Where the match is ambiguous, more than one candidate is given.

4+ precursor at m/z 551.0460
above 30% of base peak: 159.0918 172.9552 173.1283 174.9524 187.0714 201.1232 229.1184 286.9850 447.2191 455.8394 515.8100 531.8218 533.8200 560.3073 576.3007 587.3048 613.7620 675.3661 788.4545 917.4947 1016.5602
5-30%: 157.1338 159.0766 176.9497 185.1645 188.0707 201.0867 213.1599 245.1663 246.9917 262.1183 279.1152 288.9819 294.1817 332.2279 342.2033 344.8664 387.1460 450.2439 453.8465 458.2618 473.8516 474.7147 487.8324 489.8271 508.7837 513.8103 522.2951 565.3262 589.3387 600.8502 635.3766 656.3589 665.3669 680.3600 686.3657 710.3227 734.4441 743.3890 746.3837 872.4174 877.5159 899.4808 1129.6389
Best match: SLKEEVGEEAIVELVEN(deam)GKK (confidence 0.99)
PTMs: deamidation on N17; Calculated monoisotopic mass: 2200.1475 Da; Organism: Homo sapiens
Fragment matches:
ion	m/z
a2	173.1283
b2	201.1232
y3	332.2279
int. IVE	342.2033
y8-H2O++	450.2439
b4	458.2618
y9++	508.7837
y10++	565.3262
y5	576.3007
b5	587.3048
y11++	600.8502
y12-H2O++	656.3589
y12++	665.3669
y6	675.3661
b6	686.3657
b7	743.3890
y7	788.4545
y8-H2O	899.4808
y8	917.4947
y9	1016.5602
y10	1129.6389

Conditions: Material from Homo sapiens was analysed. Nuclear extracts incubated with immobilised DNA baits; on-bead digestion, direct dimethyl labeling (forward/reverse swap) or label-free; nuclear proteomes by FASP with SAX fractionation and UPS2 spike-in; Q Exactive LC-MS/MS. Sample details: material: peripheral blood mononuclear cell nuclear extract; treatment: none (nuclear proteome); extract: nuclear extract, FASP digest; method: label-free, UPS2 spike-in. Ion dissociation was performed by HCD.